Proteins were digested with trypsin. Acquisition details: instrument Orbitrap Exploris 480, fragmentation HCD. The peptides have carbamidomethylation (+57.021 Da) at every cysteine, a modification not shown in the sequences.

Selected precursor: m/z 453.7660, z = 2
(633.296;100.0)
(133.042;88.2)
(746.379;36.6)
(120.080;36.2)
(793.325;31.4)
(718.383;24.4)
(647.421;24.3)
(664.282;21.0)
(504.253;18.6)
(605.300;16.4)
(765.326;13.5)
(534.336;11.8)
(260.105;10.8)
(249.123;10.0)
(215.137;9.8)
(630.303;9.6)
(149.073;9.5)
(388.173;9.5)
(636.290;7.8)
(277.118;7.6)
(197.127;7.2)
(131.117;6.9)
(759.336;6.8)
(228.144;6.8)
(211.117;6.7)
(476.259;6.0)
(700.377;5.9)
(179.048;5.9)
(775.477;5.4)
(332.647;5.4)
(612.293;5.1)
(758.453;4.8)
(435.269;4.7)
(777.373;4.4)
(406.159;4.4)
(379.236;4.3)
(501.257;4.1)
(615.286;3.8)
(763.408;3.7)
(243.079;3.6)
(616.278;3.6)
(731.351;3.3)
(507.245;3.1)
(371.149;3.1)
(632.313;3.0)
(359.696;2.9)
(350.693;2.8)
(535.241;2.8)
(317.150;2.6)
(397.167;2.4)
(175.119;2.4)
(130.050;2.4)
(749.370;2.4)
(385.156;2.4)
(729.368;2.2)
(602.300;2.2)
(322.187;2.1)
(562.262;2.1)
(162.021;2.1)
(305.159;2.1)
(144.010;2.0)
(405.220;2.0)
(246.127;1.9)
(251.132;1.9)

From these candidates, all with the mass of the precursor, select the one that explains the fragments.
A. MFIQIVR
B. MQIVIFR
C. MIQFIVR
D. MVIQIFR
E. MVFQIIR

Option B: MQIVIFR. Count of matched b and y ions: 2 for A, 7 for B, 3 for C, 4 for D and 2 for E.

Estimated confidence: secure, 99%
Fragment annotation: 120.080 [immonium F]; 175.119 [y1]; 243.079 [b2-NH3]; 260.105 [b2]; 305.159 [y2-NH3]; 322.187 [y2]; 435.269 [y3]; 534.336 [y4]; 647.421 [y5]; 758.453 [y6-NH3]; 775.477 [y6]